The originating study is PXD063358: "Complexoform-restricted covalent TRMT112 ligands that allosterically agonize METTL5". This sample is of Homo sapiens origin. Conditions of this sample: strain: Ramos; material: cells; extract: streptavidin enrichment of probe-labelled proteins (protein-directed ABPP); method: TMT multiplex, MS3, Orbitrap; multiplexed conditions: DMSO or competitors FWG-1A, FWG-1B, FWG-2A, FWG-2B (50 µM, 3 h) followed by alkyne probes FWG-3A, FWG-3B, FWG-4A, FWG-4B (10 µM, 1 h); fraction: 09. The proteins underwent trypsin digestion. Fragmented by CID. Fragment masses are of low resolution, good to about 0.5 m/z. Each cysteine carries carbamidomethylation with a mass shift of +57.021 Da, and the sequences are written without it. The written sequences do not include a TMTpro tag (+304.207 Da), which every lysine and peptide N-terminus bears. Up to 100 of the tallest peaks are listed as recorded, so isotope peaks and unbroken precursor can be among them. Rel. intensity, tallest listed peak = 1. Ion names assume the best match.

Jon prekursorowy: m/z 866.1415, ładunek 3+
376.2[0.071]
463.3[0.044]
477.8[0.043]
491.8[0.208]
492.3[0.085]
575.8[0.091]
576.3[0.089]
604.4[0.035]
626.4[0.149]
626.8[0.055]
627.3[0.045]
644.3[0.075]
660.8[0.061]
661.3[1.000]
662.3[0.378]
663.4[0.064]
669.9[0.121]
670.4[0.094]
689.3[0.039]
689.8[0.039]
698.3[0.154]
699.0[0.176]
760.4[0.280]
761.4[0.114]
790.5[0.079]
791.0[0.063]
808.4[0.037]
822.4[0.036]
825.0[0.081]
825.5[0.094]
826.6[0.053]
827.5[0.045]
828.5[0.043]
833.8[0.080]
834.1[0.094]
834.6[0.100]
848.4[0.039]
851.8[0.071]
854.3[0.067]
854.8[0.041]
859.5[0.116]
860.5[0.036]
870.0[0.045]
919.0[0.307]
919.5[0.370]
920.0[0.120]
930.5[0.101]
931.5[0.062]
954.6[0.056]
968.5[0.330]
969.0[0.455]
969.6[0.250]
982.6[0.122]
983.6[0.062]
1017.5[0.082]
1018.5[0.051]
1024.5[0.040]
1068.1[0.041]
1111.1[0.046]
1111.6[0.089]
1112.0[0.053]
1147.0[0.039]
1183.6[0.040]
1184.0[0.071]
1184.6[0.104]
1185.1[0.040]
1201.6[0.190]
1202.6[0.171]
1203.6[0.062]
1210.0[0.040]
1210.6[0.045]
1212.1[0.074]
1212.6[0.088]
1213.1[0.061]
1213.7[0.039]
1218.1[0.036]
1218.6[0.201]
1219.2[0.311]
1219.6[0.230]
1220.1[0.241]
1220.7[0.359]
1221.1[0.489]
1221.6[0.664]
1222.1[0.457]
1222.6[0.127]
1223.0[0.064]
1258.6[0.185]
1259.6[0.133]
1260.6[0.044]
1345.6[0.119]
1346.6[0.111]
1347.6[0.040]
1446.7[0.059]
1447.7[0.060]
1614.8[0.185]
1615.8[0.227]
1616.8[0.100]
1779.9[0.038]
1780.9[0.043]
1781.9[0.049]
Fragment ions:
* 376.2 = b1
* 463.3 = b2
* 491.8 = b4^2+
* 575.8 = b6^2+
* 626.4 = b7^2+
* 644.3 = y6-NH3
* 661.3 = y6
* 662.3 = y6 isotope
* 669.9 = b8^2+
* 698.3 = b9^2+
* 760.4 = y7
* 761.4 = y7 isotope
* 790.5 = b11^2+
* 825.0 = b12-H2O^2+
* 834.1 = b12^2+
* 859.5 = y8
* 919.5 = b14^2+
* 930.5 = y9
* 931.5 = y9 isotope
* 969.0 = b15^2+
* 982.6 = b4
* 983.6 = b4 isotope
* 1017.5 = y10
* 1018.5 = y10 isotope
* 1111.6 = y20^2+
* 1183.6 = y12-H2O
* 1184.6 = y12-NH3
* 1201.6 = y12
* 1202.6 = y12 isotope
* 1258.6 = y13
* 1259.6 = y13 isotope
* 1345.6 = y14
* 1346.6 = y14 isotope
* 1446.7 = y15
* 1447.7 = y15 isotope
* 1614.8 = y17
* 1615.8 = y17 isotope
Call: ASSKPATSGPSSAVVPNTSSR (very high)
PTMs: only the fixed ones; Formula: C97[13C]14H188N28[15N]4O38; Theoretical neutral mass: 2595.4113 Da; Share of listed intensity explained: 46%; Cleavages seen: 12 of 20; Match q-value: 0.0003; Taxon: Homo sapiens; Neutral mass: 2595.403 Da